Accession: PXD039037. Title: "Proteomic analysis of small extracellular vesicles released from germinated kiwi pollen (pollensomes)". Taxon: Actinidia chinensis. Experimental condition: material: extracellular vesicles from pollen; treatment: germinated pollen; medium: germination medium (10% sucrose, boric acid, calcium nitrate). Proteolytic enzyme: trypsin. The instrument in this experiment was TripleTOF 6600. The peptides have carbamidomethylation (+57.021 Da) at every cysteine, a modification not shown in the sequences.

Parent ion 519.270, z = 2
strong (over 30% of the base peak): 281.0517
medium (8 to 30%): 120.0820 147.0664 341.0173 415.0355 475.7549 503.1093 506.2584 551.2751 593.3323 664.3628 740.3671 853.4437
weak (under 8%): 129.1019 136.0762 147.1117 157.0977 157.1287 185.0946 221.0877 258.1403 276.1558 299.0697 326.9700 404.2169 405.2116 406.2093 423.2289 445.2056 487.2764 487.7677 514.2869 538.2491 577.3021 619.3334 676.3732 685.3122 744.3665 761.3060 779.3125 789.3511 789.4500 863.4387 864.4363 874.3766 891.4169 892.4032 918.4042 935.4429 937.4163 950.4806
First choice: SPLM(+15.99)GLFEK
Assignment confidence: 50%
Other possibilities: SPLM(+15.99)GIFEK [50%]
Ions assigned for the first candidate: immonium F = 120.0820 | y1-18 = 129.1019 | y1 = 147.1117 | a2 = 157.0977 | b2 = 185.0946 | y2-18 = 258.1403 | y2 = 276.1558 | y3-18 = 405.2116 | y3 = 423.2289 | b4 = 445.2056 | y8^2 = 475.7549 | y5 = 593.3323 | y6 = 740.3671 | b7-18 = 744.3665 | y7-64 = 789.4500 | y7 = 853.4437 | a8 = 863.4387 | b8 = 891.4169